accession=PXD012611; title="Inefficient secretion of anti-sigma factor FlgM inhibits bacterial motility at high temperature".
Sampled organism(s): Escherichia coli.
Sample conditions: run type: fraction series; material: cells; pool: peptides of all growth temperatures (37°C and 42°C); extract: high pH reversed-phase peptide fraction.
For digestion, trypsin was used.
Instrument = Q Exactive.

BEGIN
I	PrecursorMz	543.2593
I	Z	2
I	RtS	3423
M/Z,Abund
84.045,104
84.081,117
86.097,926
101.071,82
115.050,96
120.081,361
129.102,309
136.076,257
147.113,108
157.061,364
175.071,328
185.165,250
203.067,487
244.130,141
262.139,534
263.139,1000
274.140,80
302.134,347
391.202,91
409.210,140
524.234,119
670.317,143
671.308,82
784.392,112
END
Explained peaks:
ion	m/z
y1	147.113
y2	262.139
y3	409.210
y4	524.234
y5	671.308
y6	784.392
b2	203.067
b3	302.134
y1-H2O	129.102
y2-H2O	244.130
a2	175.071
a3	274.140
imm. K-NH3	84.081
imm. L/I	86.097
imm. F	120.081
Candidate: SDVLFN[+0.9840]FN[+0.9840]K, 98%
Modified residues: deamidation on N6 and deamidation on N8
Calculated monoisotopic mass: 1084.5077 Da
Precursor mass error: -3.4 ppm
Bond coverage: 7 of 8
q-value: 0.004
Protein: Outer membrane protein A (ompA, P0A911)
Position in protein: 219-227
Measured neutral mass: 1084.504 Da
Order not shown by the fragments: S1-D2